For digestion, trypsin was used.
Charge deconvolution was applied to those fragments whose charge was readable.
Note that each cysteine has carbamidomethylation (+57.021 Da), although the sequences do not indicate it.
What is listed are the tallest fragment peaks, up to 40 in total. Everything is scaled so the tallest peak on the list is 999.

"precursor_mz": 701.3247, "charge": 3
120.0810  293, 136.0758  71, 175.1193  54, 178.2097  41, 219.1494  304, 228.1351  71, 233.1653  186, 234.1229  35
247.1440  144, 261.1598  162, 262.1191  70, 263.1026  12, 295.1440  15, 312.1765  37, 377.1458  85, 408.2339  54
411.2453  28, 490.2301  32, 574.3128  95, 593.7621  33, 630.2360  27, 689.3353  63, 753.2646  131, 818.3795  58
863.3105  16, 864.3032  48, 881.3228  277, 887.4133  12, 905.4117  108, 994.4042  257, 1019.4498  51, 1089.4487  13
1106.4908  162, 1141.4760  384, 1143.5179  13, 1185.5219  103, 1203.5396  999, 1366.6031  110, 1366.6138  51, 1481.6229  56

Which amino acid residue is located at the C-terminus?
That is arginine (R).

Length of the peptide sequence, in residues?
It has 17 residues.

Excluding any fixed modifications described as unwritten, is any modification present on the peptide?
No reportable modification.

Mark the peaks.
175.1193 -> y1; 312.1765 -> y2; 411.2453 -> y3; 574.3128 -> y4; 689.3353 -> y5; 818.3795 -> y6; 905.4117 -> y7; 1019.4498 -> y8; 1106.4908 -> y9; 1203.5396 -> y10; 1366.6031 -> y11; 1481.6229 -> y12; 247.1440 -> b2; 887.4133 -> y7-H2O; 1089.4487 -> y9-NH3; 1185.5219 -> y10-H2O; 593.7621 -> y10-NH3^2; 219.1494 -> a2; 228.1351 -> internal-IN; 234.1229 -> internal-NF-CO; 262.1191 -> internal-NF; 263.1026 -> internal-FD; 377.1458 -> internal-NFD; 490.2301 -> internal-INFD; 630.2360 -> internal-PSNSED; 120.0810 -> immonium F; 136.0758 -> immonium Y

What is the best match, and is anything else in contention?
#1 FVINFDYPSNSEDYVHR (prob. 0.99)

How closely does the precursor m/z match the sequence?
We calculate m/z 701.3253, so the error is -0.9 ppm.

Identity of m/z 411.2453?
For m/z 411.2453, the assignment is y3: the last 3 residues (VHR), charge 1+.

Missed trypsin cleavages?
None.